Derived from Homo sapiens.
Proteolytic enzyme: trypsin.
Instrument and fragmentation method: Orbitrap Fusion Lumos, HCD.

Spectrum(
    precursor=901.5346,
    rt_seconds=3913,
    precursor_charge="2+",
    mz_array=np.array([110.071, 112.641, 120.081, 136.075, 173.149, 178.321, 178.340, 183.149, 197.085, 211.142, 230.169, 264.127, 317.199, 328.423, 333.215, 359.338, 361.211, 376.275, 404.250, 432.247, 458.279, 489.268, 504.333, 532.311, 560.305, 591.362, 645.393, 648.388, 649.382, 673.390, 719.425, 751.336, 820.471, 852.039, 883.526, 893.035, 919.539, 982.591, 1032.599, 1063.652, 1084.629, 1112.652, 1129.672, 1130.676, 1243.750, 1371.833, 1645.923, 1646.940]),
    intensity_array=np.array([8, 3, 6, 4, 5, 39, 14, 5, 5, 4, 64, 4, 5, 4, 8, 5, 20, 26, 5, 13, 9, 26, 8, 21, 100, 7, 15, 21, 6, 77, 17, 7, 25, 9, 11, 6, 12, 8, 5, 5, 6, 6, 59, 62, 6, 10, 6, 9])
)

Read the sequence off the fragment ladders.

Precursor (2+) at m/z 901.5346: neutral mass 1801.055 Da.

y ions read from the C-terminal end; the starting point is water plus a proton (19.018):
y1 376.275: +357.257 = K(+229.16)
y2 504.333: +128.058 = Q
y3 591.362: +87.029 = S
y4 648.388: +57.026 = G
y5 719.425: +71.037 = A
y6 820.471: +101.046 = T
y7 919.539: +99.068 = V
y9 1129.672: +210.133 = possibly L/I + P
Step from the last y ion to MH+: 672.39 = a gap that this step does not resolve

Take a proton (1.007) as the start and read the b series from the N-terminus:
b1 361.211: +360.204 = M with the terminal +229.16
b2 432.247: +71.036 = A
b3 489.268: +57.021 = G
b4 560.305: +71.037 = A
b5 673.390: +113.085 = L/I
b7 883.526: +210.136 = possibly L/I + P
b8 982.591: +99.065 = V

Result: [TMT6plex]-MAGAL[210.136 Da]VTAGSQK[TMT6plex], incomplete where a mass is shown. Each L may be isoleucine.

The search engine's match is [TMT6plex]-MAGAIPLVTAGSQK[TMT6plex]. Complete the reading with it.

210.136: PL, 210.137 by calculation
The peptide's calculated mass is 1801.054 Da.

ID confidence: secure
Explained peaks: 560.305 (b4), 673.390 (b5), 230.169 (intact tag), 1130.676 (y9 isotope), 1129.672 (y9), 376.275 (y1), 489.268 (b3), 820.471 (y6), 648.388 (y4), 532.311 (a4), 361.211 (b1), 719.425 (y5), 645.393 (a5), 432.247 (b2), 919.539 (y7), 883.526 (b7), 504.333 (y2), 982.591 (b8), 333.215 (a1), 591.362 (y3), 1112.652 (y9-NH3), 404.250 (a2), 183.149 (internal IP-CO), 211.142 (internal IP)